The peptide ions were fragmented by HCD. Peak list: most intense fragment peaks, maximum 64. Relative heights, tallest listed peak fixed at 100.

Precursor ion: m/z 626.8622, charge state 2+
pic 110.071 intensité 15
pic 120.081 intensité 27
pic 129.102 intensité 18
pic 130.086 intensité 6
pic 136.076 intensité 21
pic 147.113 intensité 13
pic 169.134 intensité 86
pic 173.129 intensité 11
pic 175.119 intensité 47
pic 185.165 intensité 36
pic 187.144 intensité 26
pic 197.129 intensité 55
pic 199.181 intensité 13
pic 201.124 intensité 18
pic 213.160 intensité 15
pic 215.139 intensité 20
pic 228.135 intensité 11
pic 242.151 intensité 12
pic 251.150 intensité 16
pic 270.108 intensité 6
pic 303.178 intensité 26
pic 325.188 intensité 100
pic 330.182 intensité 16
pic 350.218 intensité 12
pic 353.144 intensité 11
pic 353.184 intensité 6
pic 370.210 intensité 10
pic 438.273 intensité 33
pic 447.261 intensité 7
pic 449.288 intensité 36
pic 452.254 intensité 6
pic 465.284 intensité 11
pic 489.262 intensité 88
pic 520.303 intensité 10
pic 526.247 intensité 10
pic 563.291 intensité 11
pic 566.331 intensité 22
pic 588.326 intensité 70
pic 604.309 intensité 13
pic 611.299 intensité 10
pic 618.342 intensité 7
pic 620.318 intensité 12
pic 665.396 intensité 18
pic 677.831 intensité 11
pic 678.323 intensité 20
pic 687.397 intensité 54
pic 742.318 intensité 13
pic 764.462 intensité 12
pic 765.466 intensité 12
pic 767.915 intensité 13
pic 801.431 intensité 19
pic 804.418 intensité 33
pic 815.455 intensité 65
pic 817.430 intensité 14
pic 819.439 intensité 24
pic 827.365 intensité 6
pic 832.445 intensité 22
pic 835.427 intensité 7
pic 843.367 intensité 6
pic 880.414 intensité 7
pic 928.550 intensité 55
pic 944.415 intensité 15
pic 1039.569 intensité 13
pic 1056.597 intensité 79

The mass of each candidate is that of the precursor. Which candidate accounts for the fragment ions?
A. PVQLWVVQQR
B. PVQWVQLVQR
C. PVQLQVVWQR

The answer is C, PVQLQVVWQR. Count of matched b and y ions: 8 for A, 6 for B and 13 for C.

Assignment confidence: 99%
Fragment annotation:
mz,ion
169.134,a2
175.119,y1
197.129,b2
228.135,int. VQ
242.151,int. QL
303.178,y2
325.188,b3
370.210,int. QLQ
438.273,b4
489.262,y3
566.331,b5
588.326,y4
665.396,b6
687.397,y5
764.462,b7
815.455,y6
1039.569,y8-NH3
1056.597,y8